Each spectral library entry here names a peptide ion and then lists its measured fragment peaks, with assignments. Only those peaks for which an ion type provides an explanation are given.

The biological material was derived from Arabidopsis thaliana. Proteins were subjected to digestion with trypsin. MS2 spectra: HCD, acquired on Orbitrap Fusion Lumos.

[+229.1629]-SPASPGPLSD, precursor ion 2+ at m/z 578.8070
m/z 134.045, intensità 2 y1 / m/z 203.066, intensità 3 y2-H2O / m/z 221.076, intensità 15 y2 / m/z 230.170, intensità 23 cleaved tag / m/z 252.134, intensità 8 PGP internal / m/z 268.165, intensità 2 GPL internal / m/z 280.166, intensità 4 PLS-H2O internal / m/z 289.207, intensità 4 a1 /
m/z 298.176, intensità 10 PLS internal / m/z 317.202, intensità 28 b1 / m/z 365.218, intensità 5 PGPL internal / m/z 413.204, intensità 5 y4-H2O / m/z 431.214, intensità 10 y4 / m/z 452.249, intensità 4 PGPLS internal / m/z 457.297, intensità 8 a3 / m/z 485.293, intensità 27 b3 /
m/z 488.235, intensità 3 y5 / m/z 544.330, intensità 21 a4 / m/z 554.315, intensità 31 b4-H2O / m/z 572.325, intensità 73 b4 / m/z 585.288, intensità 12 y6 / m/z 669.377, intensità 3 b5 / m/z 698.403, intensità 5 a6 / m/z 708.388, intensità 8 b6-H2O /
m/z 726.399, intensità 100 b6 / m/z 908.541, intensità 6 a8 / m/z 936.529, intensità 3 b8
Match confidence: 0.99

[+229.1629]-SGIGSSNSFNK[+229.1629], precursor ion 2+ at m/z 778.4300
m/z 230.170, intensità 100 cleaved tag / m/z 289.208, intensità 8 a1 / m/z 317.203, intensità 15 b1 / m/z 346.230, intensità 3 a2 / m/z 374.225, intensità 22 b2 / m/z 376.277, intensità 19 y1 / m/z 459.315, intensità 16 a3 / m/z 473.294, intensità 3 y2-NH3 /
m/z 487.310, intensità 16 b3 / m/z 490.321, intensità 15 y2 / m/z 544.333, intensità 8 b4 / m/z 603.367, intensità 3 a5 / m/z 631.365, intensità 9 b5 / m/z 637.390, intensità 8 y3 / m/z 690.404, intensità 4 a6 / m/z 706.412, intensità 2 y4-H2O /
m/z 718.399, intensità 6 b6 / m/z 724.423, intensità 12 y4 / m/z 769.428, intensità 8 prec-H2O 2+ / m/z 769.924, intensità 13 prec-NH3 2+ / m/z 814.437, intensità 2 b7-H2O / m/z 832.442, intensità 10 b7 / m/z 838.467, intensità 5 y5 / m/z 891.480, intensità 5 a8 /
m/z 901.462, intensità 3 b8-H2O / m/z 919.475, intensità 9 b8 / m/z 925.498, intensità 8 y6 / m/z 1012.532, intensità 5 y7 / m/z 1038.543, intensità 4 a9 / m/z 1048.525, intensità 2 b9-H2O / m/z 1051.540, intensità 2 y8-H2O / m/z 1052.525, intensità 4 y8-NH3 /
m/z 1066.540, intensità 5 b9 / m/z 1069.553, intensità 19 y8 / m/z 1180.584, intensità 7 b10 / m/z 1239.659, intensità 9 y10
Match confidence: 0.99

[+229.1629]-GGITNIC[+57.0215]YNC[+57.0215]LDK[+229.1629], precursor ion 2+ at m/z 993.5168
m/z 133.043, intensità 3 imm. C(cam) / m/z 230.170, intensità 89 cleaved tag / m/z 259.197, intensità 5 a1 / m/z 287.192, intensità 10 b1 / m/z 316.219, intensità 7 a2 / m/z 344.214, intensità 23 b2 / m/z 359.249, intensità 2 y1-NH3 / m/z 376.277, intensità 100 y1 /
m/z 429.303, intensità 31 a3 / m/z 438.145, intensità 3 C[+57.0215]YN internal / m/z 457.298, intensità 36 b3 / m/z 491.304, intensità 21 y2 / m/z 530.351, intensità 5 a4 / m/z 540.335, intensità 2 b4-H2O / m/z 558.346, intensità 26 b4 / m/z 604.388, intensità 10 y3 /
m/z 644.394, intensità 10 a5 / m/z 654.380, intensità 4 b5-H2O / m/z 672.389, intensità 58 b5 / m/z 757.478, intensità 20 a6 / m/z 764.419, intensità 16 y4 / m/z 785.473, intensità 30 b6 / m/z 861.439, intensità 4 y5-NH3 / m/z 878.461, intensità 22 y5 /
m/z 917.506, intensità 10 a7 / m/z 945.504, intensità 24 b7 / m/z 984.509, intensità 5 prec-H2O 2+ / m/z 985.004, intensità 21 prec-NH3 2+ / m/z 985.505, intensità 34 prec-NH3 2+ iso1 / m/z 1041.526, intensità 19 y6 / m/z 1080.571, intensità 5 a8 / m/z 1108.568, intensità 9 b8 /
m/z 1184.533, intensità 5 y7-NH3 / m/z 1194.613, intensità 3 a9 / m/z 1201.553, intensità 28 y7 / m/z 1222.610, intensità 12 b9 / m/z 1223.610, intensità 12 b9 iso1 / m/z 1314.637, intensità 9 y8 / m/z 1315.645, intensità 9 y8 iso1 / m/z 1354.640, intensità 3 a10 /
m/z 1355.650, intensità 5 a10 iso1 / m/z 1382.639, intensità 7 b10 / m/z 1383.640, intensità 7 b10 iso1 / m/z 1411.659, intensità 2 y9-NH3 / m/z 1428.679, intensità 8 y9 / m/z 1429.684, intensità 8 y9 iso1 / m/z 1495.732, intensità 3 b11 / m/z 1529.725, intensità 10 y10 /
m/z 1530.729, intensità 10 y10 iso1 / m/z 1593.727, intensità 3 b12-NH3 / m/z 1610.750, intensità 18 b12 / m/z 1611.753, intensità 23 b12 iso1
Match confidence: 0.99

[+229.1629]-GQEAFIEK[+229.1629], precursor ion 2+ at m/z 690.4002
m/z 230.170, intensità 100 cleaved tag / m/z 259.197, intensità 3 a1 / m/z 287.192, intensità 13 b1 / m/z 376.276, intensità 49 y1 / m/z 387.256, intensità 8 a2 / m/z 415.251, intensità 14 b2 / m/z 505.319, intensità 27 y2 / m/z 516.299, intensità 11 a3 /
m/z 544.293, intensità 27 b3 / m/z 587.337, intensità 10 a4 / m/z 615.331, intensità 25 b4 / m/z 618.403, intensità 19 y3 / m/z 681.396, intensità 6 prec-H2O 2+ / m/z 681.892, intensità 22 prec-NH3 2+ / m/z 734.404, intensità 8 a5 / m/z 762.400, intensità 37 b5 /
m/z 765.472, intensità 17 y4 / m/z 836.510, intensità 18 y5 / m/z 847.493, intensità 5 a6 / m/z 875.483, intensità 25 b6 / m/z 947.538, intensità 5 y6-H2O / m/z 965.549, intensità 8 y6 / m/z 1004.527, intensità 20 b7 / m/z 1093.612, intensità 6 y7
Match confidence: 0.99

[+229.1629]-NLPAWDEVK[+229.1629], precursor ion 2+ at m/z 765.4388
m/z 230.170, intensità 76 cleaved tag / m/z 316.219, intensità 10 a1 / m/z 344.214, intensità 78 b1 / m/z 376.276, intensità 49 y1 / m/z 429.303, intensità 47 a2 / m/z 457.298, intensità 76 b2 / m/z 470.203, intensità 5 PAWD internal / m/z 475.345, intensità 20 y2 /
m/z 604.388, intensità 37 y3 / m/z 625.389, intensità 16 b4 / m/z 719.415, intensità 20 y4 / m/z 756.433, intensità 10 prec-H2O 2+ / m/z 756.929, intensità 18 prec-NH3 2+ / m/z 811.469, intensità 8 b5 / m/z 905.493, intensità 21 y5 / m/z 926.496, intensità 24 b6 /
m/z 976.529, intensità 11 y6 / m/z 1055.542, intensità 19 b7 / m/z 1073.584, intensità 100 y7 / m/z 1154.615, intensità 16 b8 / m/z 1186.669, intensità 16 y8
Match confidence: 0.99